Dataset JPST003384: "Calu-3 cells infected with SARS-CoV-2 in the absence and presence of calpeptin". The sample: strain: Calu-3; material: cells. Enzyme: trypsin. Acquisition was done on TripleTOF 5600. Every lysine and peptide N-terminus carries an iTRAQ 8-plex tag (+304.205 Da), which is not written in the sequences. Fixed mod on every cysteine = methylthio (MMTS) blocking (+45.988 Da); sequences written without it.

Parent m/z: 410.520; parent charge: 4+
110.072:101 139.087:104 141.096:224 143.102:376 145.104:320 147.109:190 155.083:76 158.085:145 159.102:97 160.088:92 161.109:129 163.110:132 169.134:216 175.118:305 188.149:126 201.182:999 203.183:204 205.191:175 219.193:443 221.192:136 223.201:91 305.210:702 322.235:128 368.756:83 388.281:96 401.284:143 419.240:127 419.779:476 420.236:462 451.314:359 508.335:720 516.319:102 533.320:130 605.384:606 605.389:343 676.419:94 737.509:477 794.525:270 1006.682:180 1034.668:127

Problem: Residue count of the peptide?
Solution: Residue count: 7.

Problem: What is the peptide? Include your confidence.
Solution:
1) KTPVPGK: almost certain, 99%

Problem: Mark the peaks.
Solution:
y2	508.335
intact tag	305.210
b1	737.509
b2²⁺	419.779
y1	451.314
y3	605.389
a4	1006.682
b4	1034.668

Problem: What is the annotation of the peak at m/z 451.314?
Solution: m/z 451.314 corresponds to y1, i.e. the last residue (K), charge 1+.

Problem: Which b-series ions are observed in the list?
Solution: b1, b2 and b4.

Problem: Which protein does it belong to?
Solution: Ras-related protein Rap-1b (RAP1B, P61224), residues 168 to 174 (other genes whose proteins hold it: 1).

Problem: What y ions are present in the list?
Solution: y1, y2 and y3.